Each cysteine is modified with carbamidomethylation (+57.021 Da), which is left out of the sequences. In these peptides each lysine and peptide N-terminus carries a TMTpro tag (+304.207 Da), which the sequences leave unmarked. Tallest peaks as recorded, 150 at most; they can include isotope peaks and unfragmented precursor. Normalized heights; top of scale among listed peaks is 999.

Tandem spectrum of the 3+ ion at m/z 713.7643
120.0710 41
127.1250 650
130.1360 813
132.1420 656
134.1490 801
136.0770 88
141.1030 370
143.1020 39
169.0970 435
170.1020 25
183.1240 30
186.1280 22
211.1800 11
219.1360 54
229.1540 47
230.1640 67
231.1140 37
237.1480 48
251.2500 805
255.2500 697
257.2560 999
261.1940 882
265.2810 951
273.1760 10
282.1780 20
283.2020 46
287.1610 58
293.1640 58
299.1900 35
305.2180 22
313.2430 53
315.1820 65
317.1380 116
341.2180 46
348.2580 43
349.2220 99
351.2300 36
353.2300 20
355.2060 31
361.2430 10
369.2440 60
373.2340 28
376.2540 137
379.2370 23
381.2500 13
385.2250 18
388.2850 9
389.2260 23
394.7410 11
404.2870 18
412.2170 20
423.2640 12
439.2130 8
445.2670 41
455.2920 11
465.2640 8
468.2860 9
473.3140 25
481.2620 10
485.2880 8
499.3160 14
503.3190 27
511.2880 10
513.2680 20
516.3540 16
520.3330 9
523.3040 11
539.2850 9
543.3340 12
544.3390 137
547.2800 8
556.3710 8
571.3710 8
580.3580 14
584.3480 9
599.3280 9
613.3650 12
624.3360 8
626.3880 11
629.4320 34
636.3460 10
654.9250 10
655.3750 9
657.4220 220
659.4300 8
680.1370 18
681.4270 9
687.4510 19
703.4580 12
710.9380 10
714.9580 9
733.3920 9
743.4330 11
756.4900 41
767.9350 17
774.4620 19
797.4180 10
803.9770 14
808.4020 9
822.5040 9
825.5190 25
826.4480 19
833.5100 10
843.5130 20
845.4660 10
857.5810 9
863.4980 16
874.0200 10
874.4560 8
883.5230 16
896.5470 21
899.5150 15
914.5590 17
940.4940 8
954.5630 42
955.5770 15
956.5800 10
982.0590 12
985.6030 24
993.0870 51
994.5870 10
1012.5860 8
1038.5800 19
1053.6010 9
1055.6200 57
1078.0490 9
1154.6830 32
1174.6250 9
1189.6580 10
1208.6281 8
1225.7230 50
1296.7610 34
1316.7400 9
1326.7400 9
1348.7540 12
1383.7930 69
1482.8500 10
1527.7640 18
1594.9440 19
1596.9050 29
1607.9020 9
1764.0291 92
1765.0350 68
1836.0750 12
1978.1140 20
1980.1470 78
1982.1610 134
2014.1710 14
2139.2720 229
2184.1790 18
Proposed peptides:
- APALVSAAVTYSKPR (0.90)
Modified residues: only the fixed ones | Molecular formula: C85[13C]14H165N21[15N]4O26 | Error: +0.1 ppm | Bond coverage: 10 of 14 | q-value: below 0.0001
Fragment annotation:
127.13	tag reporter
130.14	tag reporter
132.14	tag reporter
134.15	tag reporter
136.08	imm(Y)
348.26	a1
376.25	b1
455.29	b2-18
516.35	a3
544.34	b3
613.37	y8(2+)
629.43	a4
657.42	b4
687.45	y3-17
756.49	b5
774.46	y4-17
825.52	b6-18
843.51	b6
874.02	y14-17(2+)
896.55	b7-18
914.56	b7
954.56	y5
985.60	b8
1038.58	y6-17
1055.62	y6
1154.68	y7
1225.72	y8
1296.76	y9
1348.75	b11
1383.79	y10
1482.85	y11
1764.03	y14
1765.04	y14 13C
2139.27	parent

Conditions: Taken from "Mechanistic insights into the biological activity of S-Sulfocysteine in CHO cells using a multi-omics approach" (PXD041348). In terms of species, the sample is from Cricetulus griseus. The sample: run type: fraction series; strain: CHO-K1 GS; material: cells; extract: tryptic peptides, high pH reversed-phase fraction; fraction: fraction 4. The digestion used trypsin. The spectra were recorded on timsTOF Pro.